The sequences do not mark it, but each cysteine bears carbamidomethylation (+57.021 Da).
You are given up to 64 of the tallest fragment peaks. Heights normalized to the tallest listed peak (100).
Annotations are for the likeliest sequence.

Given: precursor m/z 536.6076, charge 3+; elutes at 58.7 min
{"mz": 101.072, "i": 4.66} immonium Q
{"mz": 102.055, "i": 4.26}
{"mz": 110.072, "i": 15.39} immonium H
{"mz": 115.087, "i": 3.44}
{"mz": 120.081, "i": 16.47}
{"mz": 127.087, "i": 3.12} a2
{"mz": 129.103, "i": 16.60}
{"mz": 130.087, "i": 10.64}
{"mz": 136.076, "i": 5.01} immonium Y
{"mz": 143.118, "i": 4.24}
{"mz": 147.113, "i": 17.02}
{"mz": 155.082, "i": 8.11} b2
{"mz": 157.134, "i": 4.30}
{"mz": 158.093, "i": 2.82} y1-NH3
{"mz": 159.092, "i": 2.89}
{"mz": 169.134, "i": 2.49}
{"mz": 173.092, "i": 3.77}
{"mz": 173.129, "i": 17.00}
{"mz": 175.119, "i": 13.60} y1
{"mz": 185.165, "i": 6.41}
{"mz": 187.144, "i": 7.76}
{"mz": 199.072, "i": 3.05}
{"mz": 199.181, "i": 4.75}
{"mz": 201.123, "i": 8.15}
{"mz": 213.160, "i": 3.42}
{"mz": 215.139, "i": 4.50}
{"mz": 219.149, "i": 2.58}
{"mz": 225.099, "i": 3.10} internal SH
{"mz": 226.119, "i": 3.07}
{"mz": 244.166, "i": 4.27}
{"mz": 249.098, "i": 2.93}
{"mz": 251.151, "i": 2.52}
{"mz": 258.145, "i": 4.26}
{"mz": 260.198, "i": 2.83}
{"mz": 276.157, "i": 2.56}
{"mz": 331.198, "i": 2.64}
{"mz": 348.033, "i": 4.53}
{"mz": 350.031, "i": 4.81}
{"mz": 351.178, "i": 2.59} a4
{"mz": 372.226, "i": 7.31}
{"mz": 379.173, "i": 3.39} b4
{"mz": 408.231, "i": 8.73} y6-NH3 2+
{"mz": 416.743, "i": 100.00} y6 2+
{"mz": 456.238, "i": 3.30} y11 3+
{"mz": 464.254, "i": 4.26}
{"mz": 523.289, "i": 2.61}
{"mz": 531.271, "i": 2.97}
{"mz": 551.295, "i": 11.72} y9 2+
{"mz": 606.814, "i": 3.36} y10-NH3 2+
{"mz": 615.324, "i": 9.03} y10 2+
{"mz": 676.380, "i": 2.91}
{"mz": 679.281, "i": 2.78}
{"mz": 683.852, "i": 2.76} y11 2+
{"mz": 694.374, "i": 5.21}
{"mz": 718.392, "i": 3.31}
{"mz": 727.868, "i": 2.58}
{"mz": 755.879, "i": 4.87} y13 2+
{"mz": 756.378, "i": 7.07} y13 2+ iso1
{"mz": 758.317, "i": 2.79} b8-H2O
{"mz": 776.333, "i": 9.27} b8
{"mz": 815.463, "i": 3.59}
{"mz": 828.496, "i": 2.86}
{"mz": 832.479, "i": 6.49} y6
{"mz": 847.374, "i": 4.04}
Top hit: PGSHQGPDPYRQLR
Conf.: almost certain
Other possibilities: n/a
Modifications: none
Formula: C69H106N24O21
Bond coverage: 7 of 13
Taxon: Homo sapiens
Neutral mass: 1606.801 Da
Order taken from the database: G6-D8, P9-L13

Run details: Species: Homo sapiens. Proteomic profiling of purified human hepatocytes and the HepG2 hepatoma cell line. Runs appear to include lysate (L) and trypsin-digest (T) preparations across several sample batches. Peptide fragmentation: HCD.